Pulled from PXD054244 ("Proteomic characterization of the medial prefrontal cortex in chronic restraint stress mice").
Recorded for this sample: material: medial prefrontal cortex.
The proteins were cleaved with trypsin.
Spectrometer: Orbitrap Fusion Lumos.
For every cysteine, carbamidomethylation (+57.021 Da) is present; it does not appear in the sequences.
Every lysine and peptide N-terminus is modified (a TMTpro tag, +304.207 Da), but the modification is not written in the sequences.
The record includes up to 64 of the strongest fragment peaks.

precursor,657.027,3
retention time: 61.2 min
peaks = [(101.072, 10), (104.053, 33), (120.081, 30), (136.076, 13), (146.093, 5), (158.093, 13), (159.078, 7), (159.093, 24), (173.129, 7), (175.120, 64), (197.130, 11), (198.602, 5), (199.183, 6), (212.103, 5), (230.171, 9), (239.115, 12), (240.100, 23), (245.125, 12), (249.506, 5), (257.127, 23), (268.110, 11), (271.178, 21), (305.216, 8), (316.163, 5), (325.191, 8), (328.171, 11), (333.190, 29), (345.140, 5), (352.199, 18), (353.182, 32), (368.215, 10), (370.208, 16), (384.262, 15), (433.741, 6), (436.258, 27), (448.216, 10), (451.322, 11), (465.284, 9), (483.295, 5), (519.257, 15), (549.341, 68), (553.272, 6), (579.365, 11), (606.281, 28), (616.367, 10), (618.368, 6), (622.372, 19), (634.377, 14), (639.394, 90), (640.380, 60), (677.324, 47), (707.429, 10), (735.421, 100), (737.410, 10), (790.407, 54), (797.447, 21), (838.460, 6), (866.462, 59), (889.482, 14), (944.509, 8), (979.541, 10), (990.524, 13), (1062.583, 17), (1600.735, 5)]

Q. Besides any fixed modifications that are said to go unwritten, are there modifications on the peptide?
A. No.

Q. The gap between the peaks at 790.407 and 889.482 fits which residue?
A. The difference is 99.075, which corresponds to valine (V), residue mass 99.068.

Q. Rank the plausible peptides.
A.
- MIWMLTVLASADASR [0.99]

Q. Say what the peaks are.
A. 175.120 (y1) | 333.190 (y3) | 448.216 (y4) | 519.257 (y5) | 606.281 (y6) | 677.324 (y7) | 790.407 (y8) | 889.482 (y9) | 990.524 (y10) | 436.258 (b1) | 549.341 (b2) | 735.421 (b3) | 866.462 (b4) | 979.541 (b5) | 158.093 (y1-17) | 245.125 (y2-17) | 316.163 (y3-17) | 1062.583 (b6-18) | 707.429 (a3) | 159.078 (internal-AS) | 345.140 (internal-ASAD) | 104.053 (imm. M) | 159.093 (imm. W) | 305.216 (tag ion)

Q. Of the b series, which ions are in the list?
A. b1, b2, b3, b4 and b5.

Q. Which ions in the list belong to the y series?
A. y1, y3, y4, y5, y6, y7, y8, y9 and y10.

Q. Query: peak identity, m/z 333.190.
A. The peak at m/z 333.190 comes from y3, that is, the last 3 residues (ASR), charge 1+.

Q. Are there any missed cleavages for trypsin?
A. Zero.